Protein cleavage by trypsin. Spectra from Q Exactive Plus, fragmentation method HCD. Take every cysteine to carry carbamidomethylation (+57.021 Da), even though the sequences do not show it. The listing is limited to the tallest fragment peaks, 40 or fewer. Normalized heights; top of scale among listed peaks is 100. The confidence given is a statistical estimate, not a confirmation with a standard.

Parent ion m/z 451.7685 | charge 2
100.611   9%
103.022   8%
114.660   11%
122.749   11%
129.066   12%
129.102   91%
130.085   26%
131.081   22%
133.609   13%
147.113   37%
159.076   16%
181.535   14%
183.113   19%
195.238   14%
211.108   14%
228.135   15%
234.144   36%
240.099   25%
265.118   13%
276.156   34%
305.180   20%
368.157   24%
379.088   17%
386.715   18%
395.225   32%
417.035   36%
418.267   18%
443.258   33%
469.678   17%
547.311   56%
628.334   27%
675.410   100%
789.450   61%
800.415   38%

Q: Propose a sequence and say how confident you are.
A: LNKELASK
Reliability: 99%

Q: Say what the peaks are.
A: 147.113: y1 +K, 234.144: y2 +S, 305.180: y3 +A, 418.267: y4 +L, 547.311: y5 +E, 675.410: y6 +K, 789.450: y7 +N, 395.225: y7 2+, 228.135: b2 +LN, 129.102: y1-H2O, 130.085: y1-NH3, 386.715: y7-NH3 2+, 211.108: b2-NH3, 443.258: prec-NH3 2+, 131.081: int(AS-CO), 159.076: int(AS)